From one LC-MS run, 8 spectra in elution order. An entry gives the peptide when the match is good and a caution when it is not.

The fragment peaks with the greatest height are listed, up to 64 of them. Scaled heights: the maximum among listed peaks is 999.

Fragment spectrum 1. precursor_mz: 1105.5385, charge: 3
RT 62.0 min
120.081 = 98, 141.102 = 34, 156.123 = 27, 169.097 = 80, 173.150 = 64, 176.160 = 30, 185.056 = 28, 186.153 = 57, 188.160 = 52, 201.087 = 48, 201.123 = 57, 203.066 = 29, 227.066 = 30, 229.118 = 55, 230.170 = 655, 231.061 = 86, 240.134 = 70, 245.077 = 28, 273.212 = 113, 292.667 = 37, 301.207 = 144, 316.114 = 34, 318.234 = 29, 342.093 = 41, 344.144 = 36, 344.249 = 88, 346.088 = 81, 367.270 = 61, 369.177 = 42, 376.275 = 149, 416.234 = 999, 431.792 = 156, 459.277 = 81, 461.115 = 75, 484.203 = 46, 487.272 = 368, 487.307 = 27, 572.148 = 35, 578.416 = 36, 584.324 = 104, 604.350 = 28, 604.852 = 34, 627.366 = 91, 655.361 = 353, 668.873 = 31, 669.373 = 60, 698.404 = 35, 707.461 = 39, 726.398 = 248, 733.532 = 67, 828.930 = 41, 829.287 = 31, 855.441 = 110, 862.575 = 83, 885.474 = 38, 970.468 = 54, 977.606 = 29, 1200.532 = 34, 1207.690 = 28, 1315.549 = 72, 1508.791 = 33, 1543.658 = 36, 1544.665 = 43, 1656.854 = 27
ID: [TMT6plex]-ADAPAAEDDDDLDLFGDETEDEK[TMT6plex]K[TMT6plex] via the M+3 peak
Confidence: confident
Fragment ions: 376.275 -> y1, 733.532 -> y2, 367.270 -> y2^2+, 862.575 -> y3, 431.792 -> y3^2+, 977.606 -> y4, 1207.690 -> y6, 604.350 -> y6^2+, 668.873 -> y7^2+, 1508.791 -> y9, 301.207 -> b1, 416.234 -> b2, 487.272 -> b3, 584.324 -> b4, 655.361 -> b5, 726.398 -> b6, 855.441 -> b7, 970.468 -> b8, 1200.532 -> b10, 1315.549 -> b11, 1543.658 -> b13, 273.212 -> a1, 459.277 -> a3, 627.366 -> a5, 698.404 -> a6, 141.102 -> int AP-CO, 169.097 -> int AP, 201.087 -> int AE, 201.123 -> int DL-CO, 203.066 -> int DD-CO, 227.066 -> int ED-H2O, 229.118 -> int DL, 231.061 -> int DD, 240.134 -> int APA, 245.077 -> int ED, 316.114 -> int AED, 344.144 -> int DDL, 346.088 -> int DDD, 369.177 -> int PAAE, 461.115 -> int DDDD, 484.203 -> int PAAED, 487.307 -> int EK[TMT6plex], 120.081 -> imm. F, 230.170 -> tag ion, 604.852 -> y6^2+ iso1, 669.373 -> y7^2+ iso1, 1544.665 -> b13 iso1

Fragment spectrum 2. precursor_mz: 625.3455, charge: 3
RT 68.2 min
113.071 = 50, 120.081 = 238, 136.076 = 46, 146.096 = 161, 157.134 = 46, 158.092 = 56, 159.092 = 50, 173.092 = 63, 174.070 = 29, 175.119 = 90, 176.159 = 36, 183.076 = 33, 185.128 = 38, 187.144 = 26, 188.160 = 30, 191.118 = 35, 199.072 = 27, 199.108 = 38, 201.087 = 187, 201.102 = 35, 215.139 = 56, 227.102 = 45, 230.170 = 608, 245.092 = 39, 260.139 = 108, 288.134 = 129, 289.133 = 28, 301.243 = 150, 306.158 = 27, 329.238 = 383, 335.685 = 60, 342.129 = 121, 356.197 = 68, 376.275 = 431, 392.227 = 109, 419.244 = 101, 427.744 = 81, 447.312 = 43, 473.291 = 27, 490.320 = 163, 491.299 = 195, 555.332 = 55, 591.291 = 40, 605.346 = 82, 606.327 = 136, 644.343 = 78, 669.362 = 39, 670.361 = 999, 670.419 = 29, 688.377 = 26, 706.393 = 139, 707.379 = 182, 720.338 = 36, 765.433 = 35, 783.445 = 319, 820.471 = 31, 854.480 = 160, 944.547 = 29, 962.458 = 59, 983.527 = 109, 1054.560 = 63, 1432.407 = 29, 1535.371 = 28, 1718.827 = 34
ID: [TMT6plex]-VPEDLAEAITDN[Deamidated]K[TMT6plex]
Confidence: leaning
Alternatives: [TMT6plex]-VPEDLAEAITDNK[TMT6plex] via the M+1 peak, doubtful
Fragment ions, taking the likeliest candidate: 376.275 -> y1, 491.299 -> y2, 606.327 -> y3, 707.379 -> y4, 820.471 -> y5, 329.238 -> b1, 555.332 -> b3, 670.361 -> b4, 783.445 -> b5, 854.480 -> b6, 983.527 -> b7, 1054.560 -> b8, 473.291 -> y2-H2O, 765.433 -> b5-H2O, 301.243 -> a1, 157.134 -> int LA-CO, 173.092 -> int AE-CO, 183.076 -> int AE-H2O, 185.128 -> int LA, 187.144 -> int IT-CO, 199.108 -> int PE-CO, 201.087 -> int AE, 215.139 -> int IT, 227.102 -> int PE, 342.129 -> int PED, 230.170 -> tag ion

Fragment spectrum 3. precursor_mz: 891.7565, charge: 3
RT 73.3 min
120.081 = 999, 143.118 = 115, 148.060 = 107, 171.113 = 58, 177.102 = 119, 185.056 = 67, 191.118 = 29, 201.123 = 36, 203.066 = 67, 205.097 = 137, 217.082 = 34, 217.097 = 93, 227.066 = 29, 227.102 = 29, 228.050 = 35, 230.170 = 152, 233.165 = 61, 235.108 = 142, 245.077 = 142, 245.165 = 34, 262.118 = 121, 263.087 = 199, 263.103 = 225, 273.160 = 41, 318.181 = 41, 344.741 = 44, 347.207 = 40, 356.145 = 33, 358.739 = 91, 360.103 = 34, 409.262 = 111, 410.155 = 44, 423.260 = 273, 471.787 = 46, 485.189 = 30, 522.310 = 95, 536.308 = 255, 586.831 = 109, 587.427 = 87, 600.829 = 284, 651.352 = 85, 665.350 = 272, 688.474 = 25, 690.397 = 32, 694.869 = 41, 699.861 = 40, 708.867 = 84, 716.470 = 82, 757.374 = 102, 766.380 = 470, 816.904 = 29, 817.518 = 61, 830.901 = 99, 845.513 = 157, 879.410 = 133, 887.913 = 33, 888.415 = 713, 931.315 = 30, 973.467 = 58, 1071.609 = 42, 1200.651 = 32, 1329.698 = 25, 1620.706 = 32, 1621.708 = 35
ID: [TMT6plex]-K[TMT6plex]EEPEEESDEDIGFGLFDE via the M+1 peak
Confidence: confident
Fragment ions: 148.060 -> y1, 263.087 -> y2, 410.155 -> y3, 587.427 -> b1, 716.470 -> b2, 358.739 -> b2^2+, 845.513 -> b3, 423.260 -> b3^2+, 471.787 -> b4^2+, 1071.609 -> b5, 536.308 -> b5^2+, 1200.651 -> b6, 600.829 -> b6^2+, 1329.698 -> b7, 665.350 -> b7^2+, 708.867 -> b8^2+, 766.380 -> b9^2+, 830.901 -> b10^2+, 888.415 -> b11^2+, 973.467 -> b13^2+, 245.077 -> y2-H2O, 699.861 -> b8-H2O^2+, 757.374 -> b9-H2O^2+, 688.474 -> a2, 817.518 -> a3, 143.118 -> int IG-CO, 171.113 -> int IG, 177.102 -> int GF-CO, 185.056 -> int SD-H2O, 203.066 -> int SD, 205.097 -> int GF, 217.082 -> int ES, 227.102 -> int EP, 235.108 -> int FD-CO, 262.118 -> int GFG, 263.103 -> int FD, 318.181 -> int IGF, 356.145 -> int EEP, 360.103 -> int DED, 485.189 -> int EEPE, 120.081 -> imm. F, 230.170 -> tag ion

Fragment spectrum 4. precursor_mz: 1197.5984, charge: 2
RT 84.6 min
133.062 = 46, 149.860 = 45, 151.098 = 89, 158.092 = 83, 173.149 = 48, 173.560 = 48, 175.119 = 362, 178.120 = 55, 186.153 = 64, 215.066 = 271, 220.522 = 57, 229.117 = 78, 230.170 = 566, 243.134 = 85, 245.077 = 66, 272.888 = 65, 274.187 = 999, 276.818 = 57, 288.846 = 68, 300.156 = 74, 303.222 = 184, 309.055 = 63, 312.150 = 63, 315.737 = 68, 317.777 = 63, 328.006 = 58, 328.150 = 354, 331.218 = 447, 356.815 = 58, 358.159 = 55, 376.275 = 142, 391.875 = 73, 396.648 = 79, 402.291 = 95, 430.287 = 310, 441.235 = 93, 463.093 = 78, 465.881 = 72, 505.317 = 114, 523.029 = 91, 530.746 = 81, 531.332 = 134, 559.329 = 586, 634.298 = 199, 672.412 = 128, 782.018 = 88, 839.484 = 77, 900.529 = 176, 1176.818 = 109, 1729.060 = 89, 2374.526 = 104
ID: [TMT6plex]-TVEILDELVEEGSDNMDVR via the M+2 peak
Confidence: fairly confident
Fragment ions: 175.119 -> y1, 274.187 -> y2, 634.298 -> y5, 331.218 -> b1, 430.287 -> b2, 559.329 -> b3, 672.412 -> b4, 900.529 -> b6, 158.092 -> y1-NH3, 303.222 -> a1, 402.291 -> a2, 531.332 -> a3, 229.117 -> int VE, 243.134 -> int EI, 245.077 -> int DE, 358.159 -> int LDE, 230.170 -> tag ion

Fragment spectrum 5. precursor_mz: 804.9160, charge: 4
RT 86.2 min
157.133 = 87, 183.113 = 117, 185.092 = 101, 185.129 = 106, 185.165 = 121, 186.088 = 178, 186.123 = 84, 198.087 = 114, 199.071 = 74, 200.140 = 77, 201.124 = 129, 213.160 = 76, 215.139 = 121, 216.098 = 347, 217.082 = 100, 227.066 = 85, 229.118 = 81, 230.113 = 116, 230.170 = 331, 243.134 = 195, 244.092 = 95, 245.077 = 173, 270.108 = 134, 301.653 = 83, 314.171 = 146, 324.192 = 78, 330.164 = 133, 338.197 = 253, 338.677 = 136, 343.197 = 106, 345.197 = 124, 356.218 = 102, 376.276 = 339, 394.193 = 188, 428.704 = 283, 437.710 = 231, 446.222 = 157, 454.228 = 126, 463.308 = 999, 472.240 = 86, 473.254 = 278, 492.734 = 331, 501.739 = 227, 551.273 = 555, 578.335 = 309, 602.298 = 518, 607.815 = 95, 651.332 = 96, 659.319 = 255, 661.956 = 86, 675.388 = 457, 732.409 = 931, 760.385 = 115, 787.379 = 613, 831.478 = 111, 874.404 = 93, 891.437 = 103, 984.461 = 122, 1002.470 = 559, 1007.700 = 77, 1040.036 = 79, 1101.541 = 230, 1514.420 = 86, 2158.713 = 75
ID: [TMT6plex]-DQEGQSQVLSAALEIVEDENVGPDSK[TMT6plex] via the M+1 peak
Confidence: confident
Fragment ions: 376.276 -> y1, 463.308 -> y2, 578.335 -> y3, 675.388 -> y4, 338.197 -> y4^2+, 732.409 -> y5, 831.478 -> y6, 345.197 -> b1, 473.254 -> b2, 602.298 -> b3, 659.319 -> b4, 787.379 -> b5, 874.404 -> b6, 1002.470 -> b7, 1101.541 -> b8, 984.461 -> b7-H2O, 157.133 -> int AL-CO, 183.113 -> int LS-H2O, 185.129 -> int AL, 185.165 -> int VL-CO, 186.088 -> int GQ, 198.087 -> int QS-H2O, 201.124 -> int LS, 213.160 -> int VL, 215.139 -> int LE-CO, 216.098 -> int QS, 217.082 -> int ED-CO, 227.066 -> int ED-H2O, 229.118 -> int VE, 230.113 -> int SAA, 243.134 -> int LE, 244.092 -> int EN, 245.077 -> int ED, 270.108 -> int GPD, 314.171 -> int ALE, 343.197 -> int LSAA, 356.218 -> int LEI, 230.170 -> tag ion

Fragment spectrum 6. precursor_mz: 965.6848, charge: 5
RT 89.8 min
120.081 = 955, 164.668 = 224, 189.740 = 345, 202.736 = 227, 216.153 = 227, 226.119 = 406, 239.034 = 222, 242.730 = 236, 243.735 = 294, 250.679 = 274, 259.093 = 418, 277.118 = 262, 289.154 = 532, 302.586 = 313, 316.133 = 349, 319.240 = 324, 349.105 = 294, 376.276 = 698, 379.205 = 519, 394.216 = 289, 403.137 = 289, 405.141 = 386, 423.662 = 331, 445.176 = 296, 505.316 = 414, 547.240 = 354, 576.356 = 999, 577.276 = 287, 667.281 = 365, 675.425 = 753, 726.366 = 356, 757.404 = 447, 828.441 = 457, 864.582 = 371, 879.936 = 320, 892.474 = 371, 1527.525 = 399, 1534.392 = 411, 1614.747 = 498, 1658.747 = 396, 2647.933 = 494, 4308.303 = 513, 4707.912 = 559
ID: [TMT6plex]-QGNVEAENLTVENPQVEETPM[Oxidation]AEPEEQLAEEALNAVVAEK[TMT6plex] via the M+1 peak
Confidence: doubtful
Alternatives: [TMT6plex]-QGNVEAENLTVENP[Oxidation]QVEETPMAEPEEQLAEEALNAVVAEK[TMT6plex] via the M+1 peak, doubtful; [TMT6plex]-QGNVEAENLTVENPQVEETP[Oxidation]MAEPEEQLAEEALNAVVAEK[TMT6plex] via the M+1 peak, doubtful; [TMT6plex]-QGNVEAENLTVENPQVEETPMAEP[Oxidation]EEQLAEEALNAVVAEK[TMT6plex] via the M+1 peak, doubtful
Fragment ions, taking the likeliest candidate: 376.276 -> y1, 505.316 -> y2, 576.356 -> y3, 675.425 -> y4, 757.404 -> b5, 828.441 -> b6, 316.133 -> int PM[Oxidation]A, 445.176 -> int PM[Oxidation]AE

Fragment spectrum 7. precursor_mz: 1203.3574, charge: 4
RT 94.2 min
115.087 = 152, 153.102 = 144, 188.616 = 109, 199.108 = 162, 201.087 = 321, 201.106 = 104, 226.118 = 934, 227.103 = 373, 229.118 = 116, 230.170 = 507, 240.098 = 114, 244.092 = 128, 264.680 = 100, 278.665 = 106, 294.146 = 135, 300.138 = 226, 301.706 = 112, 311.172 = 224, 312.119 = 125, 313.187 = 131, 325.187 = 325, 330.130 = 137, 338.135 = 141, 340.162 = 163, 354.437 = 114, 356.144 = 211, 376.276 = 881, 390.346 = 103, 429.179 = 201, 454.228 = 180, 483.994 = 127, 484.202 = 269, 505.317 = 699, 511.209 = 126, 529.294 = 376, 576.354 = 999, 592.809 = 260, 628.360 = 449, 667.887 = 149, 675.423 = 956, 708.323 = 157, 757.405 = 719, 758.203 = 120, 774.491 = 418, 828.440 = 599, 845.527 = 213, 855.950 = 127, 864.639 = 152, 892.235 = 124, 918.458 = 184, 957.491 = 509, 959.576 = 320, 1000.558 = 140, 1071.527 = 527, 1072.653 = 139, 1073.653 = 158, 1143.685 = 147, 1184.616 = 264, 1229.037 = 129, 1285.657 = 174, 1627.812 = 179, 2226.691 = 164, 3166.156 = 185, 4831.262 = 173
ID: [TMT6plex]-QGNVEAENLTVENPQVEETPMAEPEEQLAEEALNAVVAEK[TMT6plex] via the M+3 peak
Confidence: fairly confident
Fragment ions: 376.276 -> y1, 505.317 -> y2, 576.354 -> y3, 675.423 -> y4, 774.491 -> y5, 845.527 -> y6, 959.576 -> y7, 1072.653 -> y8, 1143.685 -> y9, 529.294 -> b3, 628.360 -> b4, 757.405 -> b5, 828.440 -> b6, 957.491 -> b7, 1071.527 -> b8, 1184.616 -> b9, 1285.657 -> b10, 1627.812 -> b13, 199.108 -> int TP, 201.087 -> int EA, 226.118 -> int PQ, 227.103 -> int EP, 229.118 -> int VE, 244.092 -> int EN, 300.138 -> int PMA, 312.119 -> int EAE-H2O, 313.187 -> int QLA, 325.187 -> int PQV, 330.130 -> int EAE, 338.135 -> int EPE-H2O, 340.162 -> int NPQ, 356.144 -> int EPE, 429.179 -> int PMAE, 454.228 -> int PQVE, 484.202 -> int PEEQ, 230.170 -> tag ion, 1073.653 -> y8 iso1

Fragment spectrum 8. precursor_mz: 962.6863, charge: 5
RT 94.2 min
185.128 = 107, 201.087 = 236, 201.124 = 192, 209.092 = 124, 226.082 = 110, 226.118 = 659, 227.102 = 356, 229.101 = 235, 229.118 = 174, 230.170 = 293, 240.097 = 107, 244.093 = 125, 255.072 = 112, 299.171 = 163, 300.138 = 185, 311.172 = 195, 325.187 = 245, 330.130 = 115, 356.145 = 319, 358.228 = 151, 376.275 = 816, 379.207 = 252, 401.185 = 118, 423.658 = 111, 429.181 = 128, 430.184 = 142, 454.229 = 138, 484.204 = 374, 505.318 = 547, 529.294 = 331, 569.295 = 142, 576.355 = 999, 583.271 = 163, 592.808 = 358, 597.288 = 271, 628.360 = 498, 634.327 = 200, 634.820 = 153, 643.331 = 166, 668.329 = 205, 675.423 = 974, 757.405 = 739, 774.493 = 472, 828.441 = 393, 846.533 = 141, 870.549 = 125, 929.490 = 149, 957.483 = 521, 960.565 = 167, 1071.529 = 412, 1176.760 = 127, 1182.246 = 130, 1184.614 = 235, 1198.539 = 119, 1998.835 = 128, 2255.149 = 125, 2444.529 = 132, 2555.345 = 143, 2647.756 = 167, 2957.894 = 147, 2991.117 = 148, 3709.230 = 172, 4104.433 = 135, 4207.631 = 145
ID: [TMT6plex]-QGNVEAENLTVENPQVEETPMAEPEEQLAEEALNAVVAEK[TMT6plex] via the M+2 peak
Confidence: tentative
Alternatives: [TMT6plex]-QGNVEAENLTVENPQVEETPMAEPEEQLAEEALN[Deamidated]AVVAEK[TMT6plex] via the M+1 peak, doubtful
Fragment ions, taking the likeliest candidate: 376.275 -> y1, 505.318 -> y2, 576.355 -> y3, 675.423 -> y4, 774.493 -> y5, 358.228 -> b1, 529.294 -> b3, 628.360 -> b4, 757.405 -> b5, 828.441 -> b6, 957.483 -> b7, 1071.529 -> b8, 1184.614 -> b9, 929.490 -> a7, 185.128 -> int LA, 201.087 -> int EA, 201.124 -> int TV, 209.092 -> int EP-H2O, 226.082 -> int EN-H2O, 226.118 -> int PQ, 227.102 -> int EP, 229.101 -> int PM, 229.118 -> int VE, 244.093 -> int EN, 299.171 -> int ALN, 300.138 -> int PMA, 325.187 -> int PQV, 330.130 -> int EAE, 356.145 -> int EPE, 401.185 -> int TPMA, 429.181 -> int PMAE, 454.229 -> int PQVE, 484.204 -> int PEEQ, 583.271 -> int PQVEE, 597.288 -> int PEEQL, 668.329 -> int PEEQLA, 230.170 -> tag ion

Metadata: The sample was obtained from Lathyrus oleraceus subsp. oleraceus. Sample conditions: material: seed protein isolate. Enzyme used for proteolysis: trypsin. The instrument in this experiment was Q Exactive; ions were fragmented by HCD.